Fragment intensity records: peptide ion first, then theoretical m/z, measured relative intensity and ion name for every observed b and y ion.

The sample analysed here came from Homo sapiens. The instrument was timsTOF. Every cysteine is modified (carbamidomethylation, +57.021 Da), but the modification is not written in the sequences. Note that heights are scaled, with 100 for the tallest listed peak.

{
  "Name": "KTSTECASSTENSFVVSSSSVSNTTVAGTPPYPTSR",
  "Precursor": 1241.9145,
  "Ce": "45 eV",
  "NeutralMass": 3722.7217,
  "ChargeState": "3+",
  "moz": [409.214,460.251,778.340,817.420,864.891,918.468,975.489,998.485,1046.526,1088.489,1132.005,1145.595,1339.609,1375.127,1454.162,1548.765],
  "rel": [35.0,49.7,43.4,44.1,100.0,48.2,39.2,83.2,25.2,75.5,39.9,36.4,16.8,24.5,40.6,28.0],
  "assignment": ["y7 2+","y4","b7","y7","b16 2+","y8","y9","y20 2+","y10","b21 2+","b22 2+","y11","b26 2+","b27 2+","b29 2+","y15"]
}

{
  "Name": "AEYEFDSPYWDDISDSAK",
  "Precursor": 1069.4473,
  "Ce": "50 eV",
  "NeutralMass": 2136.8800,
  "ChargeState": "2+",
  "moz": [201.087,364.150,420.209,493.193,507.241,620.325,640.261,735.352,755.288,842.320,850.379,939.373,1036.458,1102.436,1199.521,1296.574,1383.606,1498.633],
  "rel": [34.4,49.0,26.5,74.2,100.0,68.2,65.6,49.7,15.2,80.8,29.8,27.8,66.9,21.2,27.1,27.8,23.2,31.8],
  "assignment": ["b2","b3","y4","b4","y5","y6","b5","y7","b6","b7","y8","b8","y9","b9","y10","y11","y12","y13"]
}

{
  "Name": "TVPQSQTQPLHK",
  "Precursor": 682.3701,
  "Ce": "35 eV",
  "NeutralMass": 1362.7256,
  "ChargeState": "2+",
  "moz": [426.235,494.309,723.415,851.473,938.505,1163.617],
  "rel": [100.0,92.8,78.3,69.6,91.3,59.4],
  "assignment": ["b4","y4","y6","y7","y8","y10"]
}

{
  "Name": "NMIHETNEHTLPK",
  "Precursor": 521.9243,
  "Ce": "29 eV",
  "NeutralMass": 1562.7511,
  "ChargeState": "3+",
  "moz": [244.166,357.250,362.703,458.297,595.356,603.299,604.262,659.841,724.399,726.324,939.489,1068.532],
  "rel": [39.5,15.0,66.7,32.6,34.0,100.0,51.7,56.4,56.4,29.2,20.4,40.1],
  "assignment": ["y2","y3","y6 2+","y4","y5","y10 2+","b10 2+","y11 2+","y6","b6","y8","y9"]
}

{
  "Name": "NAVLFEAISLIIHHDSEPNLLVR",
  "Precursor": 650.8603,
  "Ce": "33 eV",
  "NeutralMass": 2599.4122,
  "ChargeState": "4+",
  "moz": [356.229,387.271,398.240,545.308,614.398,658.839,711.451,715.381,745.388,771.923,828.465,840.494,871.981,927.526,928.523,964.042,1028.563,1042.553,1102.097,1316.671],
  "rel": [100.0,48.1,63.4,35.9,50.4,74.0,51.1,10.7,17.6,27.5,48.9,61.1,45.8,44.3,51.1,55.7,52.7,30.5,13.7,51.1],
  "assignment": ["y6 2+","y3","b4","b5","y5","y11 2+","y6","y12 2+","b7","y13 2+","y14 2+","y7","y15 2+","y8","y16 2+","y17 2+","y18 2+","y9","y19 2+","y11"]
}

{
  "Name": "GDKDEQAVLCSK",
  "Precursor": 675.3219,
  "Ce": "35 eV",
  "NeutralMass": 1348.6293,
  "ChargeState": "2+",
  "moz": [301.151,394.175,416.178,507.260,545.220,606.328,673.279,677.365,744.316,805.424,843.384,934.466,956.468,1049.493,1116.499,1177.588,1203.531],
  "rel": [49.7,96.9,100.0,68.1,44.8,30.7,47.9,54.6,39.3,25.1,41.1,20.9,11.0,28.2,49.1,16.0,31.9],
  "assignment": ["b3","y3","b4","y4","b5","y5","b6","y6","b7","y7","b8","y8","b9","y9","b10","y10","b11"]
}

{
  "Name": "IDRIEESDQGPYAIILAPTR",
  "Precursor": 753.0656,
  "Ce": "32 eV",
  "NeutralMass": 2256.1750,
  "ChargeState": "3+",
  "moz": [373.219,385.219,444.257,498.303,557.341,557.835,620.794,627.346,670.425,702.326,737.844,783.509,794.386,850.928,854.546,907.470,942.989,958.448,1017.609,1086.506,1114.662,1143.528,1171.683,1474.681],
  "rel": [56.6,38.2,88.8,16.4,38.2,38.2,33.5,33.5,68.4,61.9,97.4,30.3,32.2,100.0,21.7,52.0,5.9,25.0,30.9,35.5,6.6,25.7,41.5,14.5],
  "assignment": ["y3","b3","y4","b4","y5","y10 2+","b11 2+","b5","y6","b12 2+","b13 2+","y7","b14 2+","b15 2+","y8","b16 2+","b17 2+","b8","y9","b9","y10","b10","y11","b13"]
}

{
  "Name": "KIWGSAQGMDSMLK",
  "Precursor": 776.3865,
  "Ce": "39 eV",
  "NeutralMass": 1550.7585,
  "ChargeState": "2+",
  "moz": [478.269,485.287,593.296,643.356,771.415,781.358,980.454,1067.486,1124.507,1310.587,1423.671],
  "rel": [100.0,72.1,62.2,64.0,46.9,58.5,34.2,45.9,11.7,40.6,8.1],
  "assignment": ["y4","b4","y5","b6","b7","y7","y9","y10","y11","y12","y13"]
}